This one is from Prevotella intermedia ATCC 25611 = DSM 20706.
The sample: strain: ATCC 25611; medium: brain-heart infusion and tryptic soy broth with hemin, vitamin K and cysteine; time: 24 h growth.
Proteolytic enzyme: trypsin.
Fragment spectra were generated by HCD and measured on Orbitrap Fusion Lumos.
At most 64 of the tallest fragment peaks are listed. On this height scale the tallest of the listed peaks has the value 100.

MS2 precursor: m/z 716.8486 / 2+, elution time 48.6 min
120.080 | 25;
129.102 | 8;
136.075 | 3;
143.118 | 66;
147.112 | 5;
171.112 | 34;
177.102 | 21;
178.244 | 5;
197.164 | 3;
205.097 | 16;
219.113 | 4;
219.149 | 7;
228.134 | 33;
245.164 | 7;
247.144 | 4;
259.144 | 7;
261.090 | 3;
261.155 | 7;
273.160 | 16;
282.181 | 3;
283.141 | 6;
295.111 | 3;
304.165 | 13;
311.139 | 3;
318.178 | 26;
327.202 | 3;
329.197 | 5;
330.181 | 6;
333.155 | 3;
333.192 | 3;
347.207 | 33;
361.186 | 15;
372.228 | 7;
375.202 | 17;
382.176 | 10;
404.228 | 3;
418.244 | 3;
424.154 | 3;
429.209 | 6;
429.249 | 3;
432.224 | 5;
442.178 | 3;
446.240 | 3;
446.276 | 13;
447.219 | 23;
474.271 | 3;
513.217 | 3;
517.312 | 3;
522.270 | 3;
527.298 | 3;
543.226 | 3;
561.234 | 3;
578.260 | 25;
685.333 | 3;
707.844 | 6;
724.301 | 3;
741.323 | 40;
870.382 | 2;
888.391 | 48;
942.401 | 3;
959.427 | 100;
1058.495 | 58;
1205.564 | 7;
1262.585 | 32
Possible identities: {"GIGFVAFYMEGNK": "almost certain, 99%"}
PTMs: none | Monoisotopic mass: 1431.6857 Da | Cleavages seen: 11 of 12 | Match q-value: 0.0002
Peak labels: 120.080 (Imm-F); 129.102 (y(1)-H2O); 136.075 (Imm-Y); 143.118 (a(2)); 147.112 (y(1)); 171.112 (b(2)); 177.102 (int. GF-CO); 205.097 (int. GF); 219.113 (int. AF); 219.149 (int. FV-CO); 228.134 (b(3)); 247.144 (int. FV); 261.090 (int. ME); 261.155 (y(2)); 283.141 (int. FY-CO); 295.111 (int. YM); 304.165 (int. GFV); 311.139 (int. FY); 318.178 (y(3)); 347.207 (a(4)); 375.202 (b(4)); 382.176 (int. AFY); 424.154 (int. YME); 429.209 (y(4)-H2O); 442.178 (int. FYM); 446.276 (a(5)); 447.219 (y(4)); 474.271 (b(5)); 513.217 (int. AFYM); 527.298 (b(6)-H2O); 561.234 (y(5)-NH3); 578.260 (y(5)); 707.844 (precursor-H2O++); 724.301 (y(6)-NH3); 741.323 (y(6)); 870.382 (y(7)-H2O); 888.391 (y(7)); 942.401 (y(8)-NH3); 959.427 (y(8)); 1058.495 (y(9)); 1205.564 (y(10)); 1262.585 (y(11))